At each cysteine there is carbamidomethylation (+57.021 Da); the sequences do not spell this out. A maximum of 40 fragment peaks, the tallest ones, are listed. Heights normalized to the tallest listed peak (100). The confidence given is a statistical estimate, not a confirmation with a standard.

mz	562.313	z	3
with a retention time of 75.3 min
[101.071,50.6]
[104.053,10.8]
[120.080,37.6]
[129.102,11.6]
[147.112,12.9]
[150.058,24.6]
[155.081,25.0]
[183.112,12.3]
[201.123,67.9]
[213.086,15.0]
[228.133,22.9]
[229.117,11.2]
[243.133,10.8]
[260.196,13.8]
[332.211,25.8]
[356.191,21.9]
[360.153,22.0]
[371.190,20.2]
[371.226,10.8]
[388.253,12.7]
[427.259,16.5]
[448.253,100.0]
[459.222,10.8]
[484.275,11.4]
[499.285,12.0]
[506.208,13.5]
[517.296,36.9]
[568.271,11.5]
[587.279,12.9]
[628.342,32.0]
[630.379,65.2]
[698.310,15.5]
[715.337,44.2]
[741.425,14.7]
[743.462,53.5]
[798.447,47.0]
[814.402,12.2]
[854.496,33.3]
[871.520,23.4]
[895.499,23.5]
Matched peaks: 101.07: imm Q, 120.08: imm F, 129.10: y1-H2O, 147.11: y1, 213.09: PD internal, 228.13: b2, 243.13: LE internal, 260.20: y2, 356.19: b3, 360.15: PDF internal, 371.19: LEQ internal, 371.23: y3-NH3, 388.25: y3, 427.26: y7-H2O++, 459.22: PDFV internal, 484.28: QILE internal, 499.29: y4-H2O, 517.30: y4, 568.27: b5, 587.28: PDFVQ internal, 630.38: y5, 698.31: b6-NH3, 715.34: b6, 743.46: y6, 814.40: b7, 854.50: y7-NH3, 871.52: y7
Rank 1: LNQPDFVQILEQLK
Estimated probability: 99%
Calculated monoisotopic mass: 1683.9196 Da; Share of listed intensity explained: 60%; Cleavages seen: 11 of 13; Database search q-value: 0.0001; Peptide ends: one end was not made by the enzyme

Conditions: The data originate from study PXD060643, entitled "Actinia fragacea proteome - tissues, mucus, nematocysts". Material from Actinia fragacea was analysed. Protease for the digest: trypsin. Mass spectrometer Q Exactive HF, fragmentation HCD.